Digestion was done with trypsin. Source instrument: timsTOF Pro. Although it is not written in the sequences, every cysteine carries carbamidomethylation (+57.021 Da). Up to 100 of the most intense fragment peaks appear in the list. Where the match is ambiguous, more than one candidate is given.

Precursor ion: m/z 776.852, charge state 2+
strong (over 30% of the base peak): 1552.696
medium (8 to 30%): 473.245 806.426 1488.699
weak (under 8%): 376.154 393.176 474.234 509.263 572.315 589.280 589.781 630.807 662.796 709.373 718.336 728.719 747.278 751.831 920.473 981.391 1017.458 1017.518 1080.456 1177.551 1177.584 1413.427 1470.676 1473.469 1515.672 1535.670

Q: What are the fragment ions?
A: 473.245 = y5, 572.315 = y6 +V, 709.373 = y7 +H, 806.426 = y8 +P, 920.473 = y9 +N, 1017.518 = y10 +P, 509.263 = y10^2+, 1177.551 = y11 +C, 589.280 = y11^2+, 662.796 = y12^2+ +M[Oxidation], 376.154 = b3 +DIM[Oxidation], 747.278 = b6 +CPN, 981.391 = b8 +PH, 1080.456 = b9 +V, 1552.696 = parent, 589.781 = y11^2+ isotope

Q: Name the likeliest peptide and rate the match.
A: DIM[Oxidation]CPNPHVPGGSR (prob. 99%)

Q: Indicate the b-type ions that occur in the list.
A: b3, b6, b8 and b9.

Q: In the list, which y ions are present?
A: y5, y6, y7, y8, y9, y10, y11 and y12.